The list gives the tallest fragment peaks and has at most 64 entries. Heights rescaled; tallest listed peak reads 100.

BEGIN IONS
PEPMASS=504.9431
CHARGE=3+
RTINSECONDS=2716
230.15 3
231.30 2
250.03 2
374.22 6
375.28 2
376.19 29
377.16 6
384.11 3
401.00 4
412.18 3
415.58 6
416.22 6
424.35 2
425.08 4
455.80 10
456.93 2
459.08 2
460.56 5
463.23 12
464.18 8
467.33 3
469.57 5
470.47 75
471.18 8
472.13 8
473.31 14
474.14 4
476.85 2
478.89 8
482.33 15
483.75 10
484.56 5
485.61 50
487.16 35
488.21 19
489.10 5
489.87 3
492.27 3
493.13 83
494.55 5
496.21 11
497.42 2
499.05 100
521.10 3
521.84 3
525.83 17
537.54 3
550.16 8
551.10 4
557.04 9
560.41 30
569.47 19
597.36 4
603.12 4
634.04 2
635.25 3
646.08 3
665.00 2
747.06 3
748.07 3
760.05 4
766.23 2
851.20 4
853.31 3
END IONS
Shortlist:
* (+229.16)-DSLTTTDSSK(+229.16) (prob. 0.99)
Modifications: a TMT 6/10/11-plex tag on the N-terminus and a TMT 6/10/11-plex tag on K10; Precursor mass error: -0.7 ppm; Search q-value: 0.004; Source protein: Pericentriolar material 1 protein (Pcm1, Q9R0L6); Position in protein: 1891-1900; Species: Mus musculus
Explained peaks: 376.19 y1, 463.23 y2, 550.16 y3, 766.23 y5, 482.33 b7(2+), 525.83 b8(2+), 569.47 b9(2+), 473.31 b7-H2O(2+), 560.41 b9-H2O(2+), 499.05 precursor-H2O(3+), 377.16 y1+i, 551.10 y3+i

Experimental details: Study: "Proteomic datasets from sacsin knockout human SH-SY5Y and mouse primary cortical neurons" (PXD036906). Organism: Mus musculus. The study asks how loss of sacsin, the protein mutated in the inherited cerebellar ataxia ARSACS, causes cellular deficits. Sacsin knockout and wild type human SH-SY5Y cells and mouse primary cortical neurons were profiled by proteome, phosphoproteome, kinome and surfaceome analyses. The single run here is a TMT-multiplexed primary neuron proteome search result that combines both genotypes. Proteins were proteolysed with trypsin. How were the ions fragmented? By CID. The fragment scans are low resolution (about ±0.5 m/z).